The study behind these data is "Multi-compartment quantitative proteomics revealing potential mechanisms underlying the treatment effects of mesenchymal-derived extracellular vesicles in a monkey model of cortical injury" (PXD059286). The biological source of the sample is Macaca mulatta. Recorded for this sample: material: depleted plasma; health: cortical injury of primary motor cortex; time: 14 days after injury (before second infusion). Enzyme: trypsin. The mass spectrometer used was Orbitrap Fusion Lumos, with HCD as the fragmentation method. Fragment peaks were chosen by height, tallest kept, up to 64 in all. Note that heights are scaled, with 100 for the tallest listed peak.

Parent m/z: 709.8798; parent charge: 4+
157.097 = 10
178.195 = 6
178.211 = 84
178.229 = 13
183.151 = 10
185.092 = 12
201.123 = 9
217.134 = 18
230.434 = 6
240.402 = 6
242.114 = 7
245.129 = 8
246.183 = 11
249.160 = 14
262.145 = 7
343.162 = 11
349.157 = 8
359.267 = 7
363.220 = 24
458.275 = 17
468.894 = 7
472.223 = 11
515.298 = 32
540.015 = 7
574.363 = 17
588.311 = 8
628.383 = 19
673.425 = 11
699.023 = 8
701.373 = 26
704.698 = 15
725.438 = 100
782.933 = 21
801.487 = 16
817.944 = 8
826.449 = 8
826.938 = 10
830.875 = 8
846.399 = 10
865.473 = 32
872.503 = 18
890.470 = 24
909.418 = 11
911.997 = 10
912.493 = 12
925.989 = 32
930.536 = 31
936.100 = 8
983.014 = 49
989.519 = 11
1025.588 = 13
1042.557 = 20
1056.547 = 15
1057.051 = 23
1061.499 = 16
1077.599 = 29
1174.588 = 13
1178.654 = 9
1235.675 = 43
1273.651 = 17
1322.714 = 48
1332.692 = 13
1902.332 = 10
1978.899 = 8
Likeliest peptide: DFLQRPGRQPQAGLSQANFPLGPVSR, probability 90%
Chemical formula: C125H198N40O36 | Calculated mass: 2835.4892 Da | Precursor error: +0.3 ppm | Matched intensity: 40% | Backbone bonds with an ion: 9 of 25 | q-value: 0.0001 | Measured neutral mass: 2835.490 Da
Ion assignments: 245.129 is y2-NH3, 363.220 is y7++, 458.275 is y4, 515.298 is y5, 628.383 is y6, 704.698 is b19+++, 725.438 is y7, 782.933 is b14++, 826.449 is b15++, 872.503 is y8, 890.470 is b16++, 925.989 is b17++, 983.014 is b18++, 1056.547 is b19++, 1057.051 is b19++ iso1, 1322.714 is b25-H2O++